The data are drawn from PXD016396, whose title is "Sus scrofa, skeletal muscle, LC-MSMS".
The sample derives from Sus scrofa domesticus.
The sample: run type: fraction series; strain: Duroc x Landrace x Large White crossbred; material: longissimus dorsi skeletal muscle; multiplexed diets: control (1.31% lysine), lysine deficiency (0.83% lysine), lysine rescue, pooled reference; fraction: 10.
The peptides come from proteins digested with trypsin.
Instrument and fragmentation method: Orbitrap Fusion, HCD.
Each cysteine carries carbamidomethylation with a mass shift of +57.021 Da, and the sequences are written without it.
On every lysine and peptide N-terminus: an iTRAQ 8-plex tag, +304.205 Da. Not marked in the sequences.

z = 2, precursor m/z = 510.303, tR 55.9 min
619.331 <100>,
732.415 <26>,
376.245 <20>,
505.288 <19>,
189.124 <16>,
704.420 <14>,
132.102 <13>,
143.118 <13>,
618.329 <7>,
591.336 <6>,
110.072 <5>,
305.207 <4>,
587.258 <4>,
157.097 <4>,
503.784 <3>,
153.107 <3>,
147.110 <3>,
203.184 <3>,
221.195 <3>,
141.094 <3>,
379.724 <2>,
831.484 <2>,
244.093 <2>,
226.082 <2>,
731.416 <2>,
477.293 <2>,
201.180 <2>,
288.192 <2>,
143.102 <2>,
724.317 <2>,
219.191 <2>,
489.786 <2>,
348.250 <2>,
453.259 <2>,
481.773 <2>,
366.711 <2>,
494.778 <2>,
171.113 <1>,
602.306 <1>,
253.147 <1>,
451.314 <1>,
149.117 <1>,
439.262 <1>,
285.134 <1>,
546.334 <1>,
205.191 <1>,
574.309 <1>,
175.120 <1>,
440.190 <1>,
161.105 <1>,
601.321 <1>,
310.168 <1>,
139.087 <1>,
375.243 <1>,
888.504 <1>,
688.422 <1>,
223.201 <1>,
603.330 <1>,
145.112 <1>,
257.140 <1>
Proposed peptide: AENIVGL, 0.50 / AENIVGI, 0.50
Mass alone cannot separate the I and L versions.
Neutral mass: 1018.591 Da
Peak labels for the leading candidate:
132.102  y1
157.097  internal VG
171.113  y2-H2O
189.124  y2
226.082  internal EN-H2O
244.093  internal EN
288.192  y3
348.250  a1
376.245  b1
477.293  a2
505.288  b2
591.336  a3
601.321  b3-H2O
602.306  b3-NH3
619.331  b3
704.420  a4
732.415  b4
831.484  b5
888.504  b6